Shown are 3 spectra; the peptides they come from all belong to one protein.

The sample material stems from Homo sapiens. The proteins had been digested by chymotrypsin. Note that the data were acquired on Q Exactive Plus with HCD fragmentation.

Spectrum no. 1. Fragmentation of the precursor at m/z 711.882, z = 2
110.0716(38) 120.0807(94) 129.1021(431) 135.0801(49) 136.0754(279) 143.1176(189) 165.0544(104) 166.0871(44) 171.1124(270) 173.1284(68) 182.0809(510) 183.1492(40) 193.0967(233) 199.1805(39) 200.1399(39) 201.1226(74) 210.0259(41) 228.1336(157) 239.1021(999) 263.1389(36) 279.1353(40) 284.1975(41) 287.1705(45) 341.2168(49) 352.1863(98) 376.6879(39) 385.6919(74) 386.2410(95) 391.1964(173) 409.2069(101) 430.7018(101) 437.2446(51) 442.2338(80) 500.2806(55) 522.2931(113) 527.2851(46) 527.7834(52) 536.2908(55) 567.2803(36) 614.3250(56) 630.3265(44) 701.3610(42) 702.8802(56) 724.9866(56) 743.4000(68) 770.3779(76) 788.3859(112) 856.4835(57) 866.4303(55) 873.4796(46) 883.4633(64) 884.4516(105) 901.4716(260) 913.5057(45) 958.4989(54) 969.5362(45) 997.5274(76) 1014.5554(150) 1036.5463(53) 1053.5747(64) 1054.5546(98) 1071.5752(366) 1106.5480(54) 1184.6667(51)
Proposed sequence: SAKVNNSSLIGLGY
Chance of being right: 99%
Fragment assignments:
- imm. Y, 136.0754
- IG-CO internal, 143.1176
- IG internal, 171.1124
- SL-CO internal, 173.1284
- y1, 182.0809
- AK internal, 200.1399
- SL internal, 201.1226
- GLG internal, 228.1336
- y2, 239.1021
- LIG internal, 284.1975
- b3, 287.1705
- IGLG internal, 341.2168
- y3, 352.1863
- b8-H2O++, 385.6919
- b4, 386.2410
- y4-H2O, 391.1964
- y4, 409.2069
- b9-H2O++, 442.2338
- b5, 500.2806
- y5, 522.2931
- b11-H2O++, 527.2851
- b11-NH3++, 527.7834
- b11++, 536.2908
- b6, 614.3250
- b7, 701.3610
- precursor-H2O++, 702.8802
- b8-H2O, 770.3779
- b8, 788.3859
- a9, 873.4796
- b9-H2O, 883.4633
- b9-NH3, 884.4516
- b9, 901.4716
- b10-NH3, 997.5274
- b10, 1014.5554
- b11-H2O, 1053.5747
- b11-NH3, 1054.5546
- b11, 1071.5752
- b12, 1184.6667

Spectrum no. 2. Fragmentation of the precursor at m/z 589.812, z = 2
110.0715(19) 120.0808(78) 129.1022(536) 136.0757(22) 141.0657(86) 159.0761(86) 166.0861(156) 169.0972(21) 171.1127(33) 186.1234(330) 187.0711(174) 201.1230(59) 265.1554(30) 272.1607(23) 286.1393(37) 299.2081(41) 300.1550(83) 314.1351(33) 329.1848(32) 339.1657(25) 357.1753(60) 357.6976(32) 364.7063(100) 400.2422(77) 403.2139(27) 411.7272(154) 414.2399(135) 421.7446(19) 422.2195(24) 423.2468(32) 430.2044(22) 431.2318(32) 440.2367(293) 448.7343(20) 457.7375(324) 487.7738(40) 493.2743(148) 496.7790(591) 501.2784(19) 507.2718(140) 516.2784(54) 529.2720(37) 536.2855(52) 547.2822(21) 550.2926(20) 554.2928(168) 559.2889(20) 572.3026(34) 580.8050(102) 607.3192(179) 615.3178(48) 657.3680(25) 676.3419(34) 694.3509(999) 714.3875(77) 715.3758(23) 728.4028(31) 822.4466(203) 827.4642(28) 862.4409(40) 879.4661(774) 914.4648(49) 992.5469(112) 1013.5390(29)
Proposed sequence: ADLGKSARDVF
Chance of being right: 99%
Fragment assignments:
- imm. F, 120.0808
- a2, 159.0761
- y1, 166.0861
- LG internal, 171.1127
- GK internal, 186.1234
- b2, 187.0711
- y2, 265.1554
- a3, 272.1607
- DLG internal, 286.1393
- LGK internal, 299.2081
- b3, 300.1550
- b4-H2O, 339.1657
- b4, 357.1753
- y7-NH3++, 403.2139
- y7++, 411.7272
- SARD internal, 430.2044
- y8-H2O++, 431.2318
- y8++, 440.2367
- b9-H2O++, 448.7343
- b9++, 457.7375
- y9-H2O++, 487.7738
- y9++, 496.7790
- b10++, 507.2718
- y4, 536.2855
- y10++, 554.2928
- b6, 572.3026
- precursor-H2O++, 580.8050
- y5, 607.3192
- y6-H2O, 676.3419
- y6, 694.3509
- y7, 822.4466
- y8-NH3, 862.4409
- y8, 879.4661
- b9, 914.4648
- y9, 992.5469
- b10, 1013.5390

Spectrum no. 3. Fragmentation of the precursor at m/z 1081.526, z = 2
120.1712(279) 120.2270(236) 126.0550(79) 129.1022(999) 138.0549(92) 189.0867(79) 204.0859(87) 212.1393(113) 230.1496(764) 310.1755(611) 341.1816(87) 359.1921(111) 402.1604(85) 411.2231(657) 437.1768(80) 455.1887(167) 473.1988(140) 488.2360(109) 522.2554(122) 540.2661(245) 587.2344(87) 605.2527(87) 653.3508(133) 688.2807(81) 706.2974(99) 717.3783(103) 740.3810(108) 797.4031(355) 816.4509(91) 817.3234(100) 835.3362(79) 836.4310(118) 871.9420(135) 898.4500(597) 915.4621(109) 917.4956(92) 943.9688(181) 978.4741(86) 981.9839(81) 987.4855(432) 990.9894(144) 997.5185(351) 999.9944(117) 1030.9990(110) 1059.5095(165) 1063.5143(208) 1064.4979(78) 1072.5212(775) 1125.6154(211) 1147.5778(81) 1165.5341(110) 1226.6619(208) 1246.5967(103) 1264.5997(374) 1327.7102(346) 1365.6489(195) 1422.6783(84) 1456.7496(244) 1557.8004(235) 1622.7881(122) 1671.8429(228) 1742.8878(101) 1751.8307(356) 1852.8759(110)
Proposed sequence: TSSGSANTETTKVTGSLETKY
Chance of being right: 99%
Fragment assignments:
- b2, 189.0867
- TK-H2O internal, 212.1393
- TK internal, 230.1496
- y2, 310.1755
- ETK-H2O internal, 341.1816
- ETK internal, 359.1921
- b5-H2O, 402.1604
- y3, 411.2231
- b6-H2O, 473.1988
- y4-H2O, 522.2554
- y4, 540.2661
- b7, 605.2527
- y5, 653.3508
- b8, 706.2974
- y6, 740.3810
- y7, 797.4031
- b9, 835.3362
- y15++, 836.4310
- y16++, 871.9420
- y8, 898.4500
- y17++, 915.4621
- y18++, 943.9688
- y19-H2O++, 978.4741
- b20-H2O++, 981.9839
- y19++, 987.4855
- b20++, 990.9894
- y9, 997.5185
- y20++, 1030.9990
- precursor-H2O++, 1072.5212
- y10, 1125.6154
- b12, 1165.5341
- y11, 1226.6619
- b13-H2O, 1246.5967
- b13, 1264.5997
- y12, 1327.7102
- b14, 1365.6489
- b15, 1422.6783
- y13, 1456.7496
- y14, 1557.8004
- b17, 1622.7881
- y15, 1671.8429
- y16, 1742.8878
- b18, 1751.8307
- b19, 1852.8759

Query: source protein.
Non-selective voltage-gated ion channel VDAC1 (VDAC1, P21796).

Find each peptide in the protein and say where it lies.
ADLGKSARDVF (8-18), TSSGSANTETTKVTGSLETKY (42-62), SAKVNNSSLIGLGY (234-247).

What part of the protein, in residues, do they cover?
46 of 283 residues (16%).